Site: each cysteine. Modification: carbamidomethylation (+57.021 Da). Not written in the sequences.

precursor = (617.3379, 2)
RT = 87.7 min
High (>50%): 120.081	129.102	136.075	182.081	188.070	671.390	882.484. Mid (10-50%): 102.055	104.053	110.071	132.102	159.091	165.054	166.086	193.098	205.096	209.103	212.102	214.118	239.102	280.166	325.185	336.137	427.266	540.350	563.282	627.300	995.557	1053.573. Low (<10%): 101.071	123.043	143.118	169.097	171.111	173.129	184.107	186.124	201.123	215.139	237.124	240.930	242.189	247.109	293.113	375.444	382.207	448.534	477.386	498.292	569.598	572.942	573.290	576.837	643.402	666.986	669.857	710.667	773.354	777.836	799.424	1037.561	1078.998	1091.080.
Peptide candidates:
1. KGQILMPNIGY - 0.99
Mods: none | Calculated mass: 1232.6587 Da | Matched intensity: 46% | Bond coverage: 7 of 10 | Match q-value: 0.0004 | Precursor neutral mass: 1232.661 Da | Order not fixed by the main ion series: K1-G2, Q3-I4, P7-N8
Identified fragments: {"101.071": "imm(Q)", "104.053": "imm(M)", "136.075": "imm(Y)", "143.118": "IG-CO internal", "169.097": "b2-NH3", "171.111": "IG internal", "182.081": "y1", "184.107": "PN-CO internal", "186.124": "b2", "212.102": "PN internal", "239.102": "y2", "325.185": "PNI internal", "382.207": "PNIG internal", "427.266": "b4", "498.292": "b9²⁺", "540.350": "b5", "563.282": "y5", "671.390": "b6", "882.484": "b8"}

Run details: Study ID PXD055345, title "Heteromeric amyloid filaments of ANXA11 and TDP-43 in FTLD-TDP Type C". Biological source: Homo sapiens. Experimental condition: material: prefrontal cortex, sarkosyl-insoluble filament extract; clinical group: FTLD-TDP type C; extract: sarkosyl-insoluble, chymotrypsin digest; fraction: 5. The digesting enzyme was chymotrypsin. The mass spectrometer used was Q Exactive Plus, with HCD as the fragmentation method.